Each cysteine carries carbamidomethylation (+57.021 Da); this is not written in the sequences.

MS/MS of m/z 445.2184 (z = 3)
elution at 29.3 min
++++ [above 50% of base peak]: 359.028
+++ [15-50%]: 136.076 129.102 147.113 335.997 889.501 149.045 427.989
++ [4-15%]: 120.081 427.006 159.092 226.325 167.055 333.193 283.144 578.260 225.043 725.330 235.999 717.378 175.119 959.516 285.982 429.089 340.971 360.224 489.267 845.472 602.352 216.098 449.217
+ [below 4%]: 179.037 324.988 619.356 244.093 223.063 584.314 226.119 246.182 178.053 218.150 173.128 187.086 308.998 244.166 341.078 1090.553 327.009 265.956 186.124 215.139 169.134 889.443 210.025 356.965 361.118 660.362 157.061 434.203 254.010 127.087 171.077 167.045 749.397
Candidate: NEMNKDLENVK (90%)
Calculated monoisotopic mass: 1332.6344 Da; Error: -0.7 ppm; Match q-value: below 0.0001; From protein: Apolipoprotein A-I (Apoa1, P04639); Precursor neutral mass: 1332.633 Da
Matched peaks: 129.102 y1-H2O, 147.113 y1, 717.378 y6, 959.516 y8, 360.224 y3, 489.267 y4, 845.472 y7, 602.352 y5, 216.098 a2, 244.093 b2, 246.182 y2, 1090.553 y9

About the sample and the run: Organism: Rattus norvegicus. Conditions of this sample: strain: Brown Norway; material: visual cortex. Digest: trypsin. Instrument used: Orbitrap Exploris 480.